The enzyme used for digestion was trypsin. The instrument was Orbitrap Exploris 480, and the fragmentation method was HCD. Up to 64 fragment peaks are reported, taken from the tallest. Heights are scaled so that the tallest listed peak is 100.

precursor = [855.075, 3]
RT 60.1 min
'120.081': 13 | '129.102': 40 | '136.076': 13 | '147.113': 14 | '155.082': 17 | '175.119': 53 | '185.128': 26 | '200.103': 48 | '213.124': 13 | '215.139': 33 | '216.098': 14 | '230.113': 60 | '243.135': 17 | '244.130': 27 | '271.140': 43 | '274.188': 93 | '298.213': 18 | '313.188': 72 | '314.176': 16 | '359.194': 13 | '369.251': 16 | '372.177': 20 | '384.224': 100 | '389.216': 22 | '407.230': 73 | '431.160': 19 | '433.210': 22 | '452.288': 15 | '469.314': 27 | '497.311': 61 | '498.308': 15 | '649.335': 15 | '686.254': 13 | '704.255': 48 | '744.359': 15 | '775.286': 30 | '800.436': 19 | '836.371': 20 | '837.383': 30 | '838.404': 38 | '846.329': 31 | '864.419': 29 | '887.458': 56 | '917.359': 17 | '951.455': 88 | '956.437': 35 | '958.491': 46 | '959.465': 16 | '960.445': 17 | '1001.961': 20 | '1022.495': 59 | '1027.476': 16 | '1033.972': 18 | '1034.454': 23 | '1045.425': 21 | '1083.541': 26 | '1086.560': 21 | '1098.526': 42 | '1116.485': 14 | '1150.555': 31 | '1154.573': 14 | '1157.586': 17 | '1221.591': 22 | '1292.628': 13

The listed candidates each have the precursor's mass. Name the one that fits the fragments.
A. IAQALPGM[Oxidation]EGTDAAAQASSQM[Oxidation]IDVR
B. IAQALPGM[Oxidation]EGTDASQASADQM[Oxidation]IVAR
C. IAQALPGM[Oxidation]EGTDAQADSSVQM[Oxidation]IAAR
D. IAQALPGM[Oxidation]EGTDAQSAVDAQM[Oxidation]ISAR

A, that is, IAQALPGM[Oxidation]EGTDAAAQASSQM[Oxidation]IDVR.

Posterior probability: 98%
Peak identities: 175.119 y(1) +R; 274.188 y(2) +V; 389.216 y(3) +D; 649.335 y(5) +M[Oxidation]I; 864.419 y(7) +SQ; 951.455 y(8) +S; 1022.495 y(9) +A; 1150.555 y(10) +Q; 1221.591 y(11) +A; 1292.628 y(12) +A; 185.128 b(2) +IA; 313.188 b(3) +Q; 384.224 b(4) +A; 497.311 b(5) +L; 887.458 y(8)-CH4SO; 958.491 y(9)-CH4SO; 1086.560 y(10)-CH4SO; 1157.586 y(11)-CH4SO; 469.314 a(5); 271.140 int. AQA; 431.160 int. PGM[Oxidation]E